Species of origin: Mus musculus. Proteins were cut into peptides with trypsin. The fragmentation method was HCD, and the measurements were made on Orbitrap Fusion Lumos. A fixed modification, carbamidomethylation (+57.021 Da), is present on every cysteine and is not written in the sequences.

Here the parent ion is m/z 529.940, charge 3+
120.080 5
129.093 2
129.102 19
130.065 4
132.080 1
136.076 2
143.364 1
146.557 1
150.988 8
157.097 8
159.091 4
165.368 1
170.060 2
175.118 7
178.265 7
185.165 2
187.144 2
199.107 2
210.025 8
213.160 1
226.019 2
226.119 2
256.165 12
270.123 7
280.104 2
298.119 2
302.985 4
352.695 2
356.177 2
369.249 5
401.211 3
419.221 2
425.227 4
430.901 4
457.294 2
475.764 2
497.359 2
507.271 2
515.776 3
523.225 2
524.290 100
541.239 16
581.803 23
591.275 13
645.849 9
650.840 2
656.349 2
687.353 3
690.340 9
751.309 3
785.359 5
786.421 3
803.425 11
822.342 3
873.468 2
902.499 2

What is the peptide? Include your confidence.
(-17.03)-QWKDPFVFRPER - 99%

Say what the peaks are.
{"175.118": "y1", "401.211": "y3", "352.695": "y5^2", "475.764": "y7^2", "524.290": "y8^2", "581.803": "y9^2", "645.849": "y10^2", "430.901": "y10^3", "298.119": "b2", "541.239": "b4", "785.359": "b6", "687.353": "y5-NH3", "786.421": "y6-NH3", "515.776": "y8-NH3^2", "280.104": "b2-H2O", "523.225": "b4-H2O", "270.123": "a2", "120.080": "imm F", "159.091": "imm W"}